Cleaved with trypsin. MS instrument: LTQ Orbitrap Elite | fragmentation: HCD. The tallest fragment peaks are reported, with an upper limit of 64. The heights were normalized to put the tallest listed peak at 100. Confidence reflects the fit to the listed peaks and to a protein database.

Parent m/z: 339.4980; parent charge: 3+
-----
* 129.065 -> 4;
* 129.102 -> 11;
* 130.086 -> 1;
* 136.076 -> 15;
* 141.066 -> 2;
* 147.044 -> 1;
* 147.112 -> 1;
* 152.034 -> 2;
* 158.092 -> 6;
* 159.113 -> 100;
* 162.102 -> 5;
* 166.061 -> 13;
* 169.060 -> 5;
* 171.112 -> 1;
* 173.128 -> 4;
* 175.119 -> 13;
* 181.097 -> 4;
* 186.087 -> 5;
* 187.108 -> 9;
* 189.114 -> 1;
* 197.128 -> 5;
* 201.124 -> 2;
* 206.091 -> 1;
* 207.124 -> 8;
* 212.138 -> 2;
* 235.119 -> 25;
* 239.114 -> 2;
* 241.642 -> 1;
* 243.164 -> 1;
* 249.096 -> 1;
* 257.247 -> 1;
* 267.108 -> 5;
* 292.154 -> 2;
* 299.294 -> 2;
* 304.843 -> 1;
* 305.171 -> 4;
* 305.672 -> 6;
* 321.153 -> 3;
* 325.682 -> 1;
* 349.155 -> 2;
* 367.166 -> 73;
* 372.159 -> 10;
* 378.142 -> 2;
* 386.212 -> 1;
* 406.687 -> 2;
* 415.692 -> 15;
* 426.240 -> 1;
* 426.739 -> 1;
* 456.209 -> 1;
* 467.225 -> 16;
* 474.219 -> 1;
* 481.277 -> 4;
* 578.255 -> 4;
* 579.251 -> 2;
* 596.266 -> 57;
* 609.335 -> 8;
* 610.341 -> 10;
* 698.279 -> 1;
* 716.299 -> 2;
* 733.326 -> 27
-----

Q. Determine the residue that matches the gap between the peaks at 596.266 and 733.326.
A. Observed difference: 137.060. Matching residue: histidine (H). Residue mass: 137.059.

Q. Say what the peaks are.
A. 159.113 is a2 | 367.166 is y5(2+) | 596.266 is y4 | 733.326 is y5 | 235.119 is int(PH) | 467.225 is y3 | 136.076 is imm Y | 415.692 is y6(2+) | 175.119 is y1 | 187.108 is b2 | 207.124 is int(PH-CO) | 158.092 is y1-NH3 | 197.128 is int(VP) | 267.108 is int(HE) | 578.255 is y4-H2O | 321.153 is y2-NH3 | 239.114 is int(HE-CO) | 406.687 is y6-H2O(2+) | 716.299 is y5-NH3 | 249.096 is int(HE-H2O)

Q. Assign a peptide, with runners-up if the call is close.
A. SVPHEEYR, probability 0.99

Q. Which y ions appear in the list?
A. y1, y3, y4, y5 and y6.